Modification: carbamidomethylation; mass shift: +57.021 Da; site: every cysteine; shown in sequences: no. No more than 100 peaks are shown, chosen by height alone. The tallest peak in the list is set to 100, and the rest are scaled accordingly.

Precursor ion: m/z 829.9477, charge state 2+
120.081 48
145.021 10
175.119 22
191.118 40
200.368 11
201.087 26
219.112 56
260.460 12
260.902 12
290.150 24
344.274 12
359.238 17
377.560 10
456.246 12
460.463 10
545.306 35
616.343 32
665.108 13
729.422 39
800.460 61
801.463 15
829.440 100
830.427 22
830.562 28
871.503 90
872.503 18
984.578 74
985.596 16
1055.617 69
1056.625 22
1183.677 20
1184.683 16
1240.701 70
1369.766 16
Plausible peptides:
  FAAEGQALAALAGELAR	very high, 99%
Modifications: none | Molecular formula: C73H119N21O23 | Precursor error: +1.3 ppm | Share of listed intensity explained: 75% | Bond coverage: 13 of 16 | Observed mass: 1657.881 Da | Order not shown by the fragments: F1-A2, G13-E14, L15-A16
Peak assignments:
120.081 immonium F
175.119 y1
191.118 a2
201.087 internal AE
219.112 b2
290.150 b3
359.238 y3
545.306 y5
616.343 y6
729.422 y7
800.460 y8
801.463 y8 M+1
871.503 y9
872.503 y9 M+1
984.578 y10
1055.617 y11
1056.625 y11 M+1
1183.677 y12
1184.683 y12 M+1
1240.701 y13
1369.766 y14

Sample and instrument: enzyme=trypsin. MS instrument: Q Exactive | fragmentation: HCD.